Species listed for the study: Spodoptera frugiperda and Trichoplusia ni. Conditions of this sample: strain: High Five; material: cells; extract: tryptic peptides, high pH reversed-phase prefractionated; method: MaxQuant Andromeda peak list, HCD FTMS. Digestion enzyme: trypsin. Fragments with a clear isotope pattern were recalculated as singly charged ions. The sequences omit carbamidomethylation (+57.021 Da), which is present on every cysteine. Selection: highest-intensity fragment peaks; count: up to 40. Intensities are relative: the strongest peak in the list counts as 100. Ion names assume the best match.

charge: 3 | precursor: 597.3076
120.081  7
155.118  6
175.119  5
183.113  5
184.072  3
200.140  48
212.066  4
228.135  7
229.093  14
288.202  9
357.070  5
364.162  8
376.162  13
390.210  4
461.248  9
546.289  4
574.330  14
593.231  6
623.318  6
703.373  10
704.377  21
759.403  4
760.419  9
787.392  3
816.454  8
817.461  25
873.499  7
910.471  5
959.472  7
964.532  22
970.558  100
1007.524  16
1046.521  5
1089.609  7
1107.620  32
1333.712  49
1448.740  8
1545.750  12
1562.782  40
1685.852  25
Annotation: 175.12 -> y(1) +R, 288.20 -> y(2) +L, 546.29 -> y(4) +EE, 760.42 -> y(6) +TL, 873.50 -> y(7) +L, 970.56 -> y(8) +P, 1107.62 -> y(9) +H, 1333.71 -> y(11) +PE, 1448.74 -> y(12) +D, 1562.78 -> y(13) +N, 228.14 -> b(2) +NI, 1089.61 -> y(9)-H2O, 1545.75 -> y(13)-NH3, 200.14 -> a(2), 364.16 -> internal PEH
Possible identities:
- NINDPEHPLTLEELR, probability 0.99
Modifications: none | Elemental formula: C77H124N22O27 | Theoretical neutral mass: 1788.9006 Da | Precursor error: +0.2 ppm | Share of listed intensity explained: 58% | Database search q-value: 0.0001 | Measured neutral mass: 1788.901 Da | Stretches of unproven order: N1-I2, P5-E6, T10-L11